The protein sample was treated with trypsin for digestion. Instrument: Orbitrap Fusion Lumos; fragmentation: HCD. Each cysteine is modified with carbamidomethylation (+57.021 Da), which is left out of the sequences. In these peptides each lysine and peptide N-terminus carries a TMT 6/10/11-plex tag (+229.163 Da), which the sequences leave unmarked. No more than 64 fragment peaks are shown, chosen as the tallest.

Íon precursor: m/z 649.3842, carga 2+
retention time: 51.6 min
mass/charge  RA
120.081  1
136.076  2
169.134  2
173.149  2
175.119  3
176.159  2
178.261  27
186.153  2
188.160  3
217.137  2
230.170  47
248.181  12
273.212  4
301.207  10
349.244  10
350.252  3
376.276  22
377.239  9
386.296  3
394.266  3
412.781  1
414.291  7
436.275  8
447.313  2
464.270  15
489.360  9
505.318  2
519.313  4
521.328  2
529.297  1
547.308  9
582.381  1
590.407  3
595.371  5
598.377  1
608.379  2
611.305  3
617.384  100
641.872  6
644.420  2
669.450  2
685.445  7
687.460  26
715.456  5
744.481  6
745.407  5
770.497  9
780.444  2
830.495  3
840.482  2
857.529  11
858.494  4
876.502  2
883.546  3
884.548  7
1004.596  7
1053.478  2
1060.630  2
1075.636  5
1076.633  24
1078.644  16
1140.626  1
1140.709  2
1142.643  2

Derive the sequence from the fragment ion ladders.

The precursor's neutral mass is 1296.754 Da, given m/z 649.3842 and charge 2+.

y series, reading in from the C-terminus, initial value water plus a proton (19.018):
y1 376.276: +357.258 = K(+229.16)
y2 489.360: +113.084 = L/I
y3 590.407: +101.047 = T
y4 687.460: +97.053 = P
Going from the last y ion to the whole peptide (MH+): 610.30 = a gap of unknown composition

From the N-terminus, the b series, with one proton (1.007) as its origin:
b1 377.239: +376.232 = F with the terminal +229.16
b2 464.270: +87.031 = S
b3 611.305: +147.035 = M(+15.99)

This spectrum was matched to FSM(ox)PTLK, which has a computed mass of 1296.752 Da. The masses do not tell L from I, so that choice is not read from the ladders.

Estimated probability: 0.99
Matched peaks: {"immonium F": 120.081, "tag ion": 230.170, "a1": 349.244, "y1": 376.276, "b1": 377.239, "a2": 436.275, "b2": 464.270, "y2": 489.360, "b3-CH4SO": 547.308, "y3": 590.407, "b3": 611.305, "precursor-CH4SO^2": 617.384, "y4-H2O": 669.450, "y4": 687.460, "b5-CH4SO": 745.407, "y5-CH4SO": 770.497, "y6-CH4SO": 857.529, "b6-CH4SO": 858.494}